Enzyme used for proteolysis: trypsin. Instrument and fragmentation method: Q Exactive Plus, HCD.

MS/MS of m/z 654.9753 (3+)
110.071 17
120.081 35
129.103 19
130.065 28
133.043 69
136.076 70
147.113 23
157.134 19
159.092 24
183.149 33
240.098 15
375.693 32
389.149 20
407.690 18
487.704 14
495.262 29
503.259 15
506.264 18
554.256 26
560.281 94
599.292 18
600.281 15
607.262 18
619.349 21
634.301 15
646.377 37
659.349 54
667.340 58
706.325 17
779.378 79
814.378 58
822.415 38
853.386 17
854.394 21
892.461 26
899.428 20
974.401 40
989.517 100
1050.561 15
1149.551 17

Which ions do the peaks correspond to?
147.11,y1 +K
506.26,y4 +DML
619.35,y5 +L
779.38,y6 +C[Carbamidomethyl]
892.46,y7 +I
989.52,y8 +P
495.26,y8^2
1149.55,y9 +C[Carbamidomethyl]
554.26,b5
667.34,b6 +L
814.38,b7 +M[Oxidation]
407.69,b7^2
974.40,b8 +C[Carbamidomethyl]
487.70,b8^2
129.10,y1-H2O
389.15,internal C[Carbamidomethyl]LD
110.07,imm H
133.04,imm C(cam)

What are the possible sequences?
SLHSELM[Oxidation]C[Carbamidomethyl]PIC[Carbamidomethyl]LDMLK
Confidence: near certain
Alternative assignments: none close